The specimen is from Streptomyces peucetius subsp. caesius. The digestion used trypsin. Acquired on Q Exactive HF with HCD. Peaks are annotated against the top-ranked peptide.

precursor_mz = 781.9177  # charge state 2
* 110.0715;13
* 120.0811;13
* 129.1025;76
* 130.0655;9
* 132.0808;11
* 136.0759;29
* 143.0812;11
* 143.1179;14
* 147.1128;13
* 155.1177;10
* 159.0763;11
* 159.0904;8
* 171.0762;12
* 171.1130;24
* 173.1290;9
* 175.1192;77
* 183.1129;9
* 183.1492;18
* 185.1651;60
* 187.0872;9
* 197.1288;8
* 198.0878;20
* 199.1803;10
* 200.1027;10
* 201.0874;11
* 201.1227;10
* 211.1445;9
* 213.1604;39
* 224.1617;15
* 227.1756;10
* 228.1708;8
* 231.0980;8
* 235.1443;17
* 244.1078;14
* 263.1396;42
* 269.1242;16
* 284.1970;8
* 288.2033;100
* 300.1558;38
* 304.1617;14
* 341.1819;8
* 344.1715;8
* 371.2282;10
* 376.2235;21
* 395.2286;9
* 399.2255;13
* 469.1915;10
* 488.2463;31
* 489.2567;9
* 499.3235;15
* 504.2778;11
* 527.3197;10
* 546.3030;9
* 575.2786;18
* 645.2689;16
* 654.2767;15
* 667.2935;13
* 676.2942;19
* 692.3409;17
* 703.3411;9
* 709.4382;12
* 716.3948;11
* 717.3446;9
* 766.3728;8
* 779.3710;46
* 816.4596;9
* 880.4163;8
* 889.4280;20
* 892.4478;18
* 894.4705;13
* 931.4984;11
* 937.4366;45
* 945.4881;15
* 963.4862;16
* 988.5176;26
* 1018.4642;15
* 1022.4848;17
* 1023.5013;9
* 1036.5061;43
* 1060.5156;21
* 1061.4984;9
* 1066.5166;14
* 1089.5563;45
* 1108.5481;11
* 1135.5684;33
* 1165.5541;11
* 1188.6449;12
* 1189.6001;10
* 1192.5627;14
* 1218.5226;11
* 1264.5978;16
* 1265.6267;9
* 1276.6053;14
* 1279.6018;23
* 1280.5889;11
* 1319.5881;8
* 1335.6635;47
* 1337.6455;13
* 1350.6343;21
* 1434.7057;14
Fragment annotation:
  175.1192 y1 +R
  288.2033 y2 +L
  504.2778 y4 +TD
  766.3728 y6 +FD
  880.4163 y7 +N
  937.4366 y8 +G
  1036.5061 y9 +V
  1135.5684 y10 +V
  1335.6635 y12 +AE
  228.1708 b2 +KV
  527.3197 b5 +AEV
  399.2255 b8++ +VGN
  211.1445 b2-NH3
  499.3235 a5
  300.1558 internal-VAE
  120.0811 imm F
Peptide call: KVAEVVGNFDTDLR
Confidence: near certain
PTMs: none
Calculated mass: 1561.8100 Da
Error: +6.9 ppm
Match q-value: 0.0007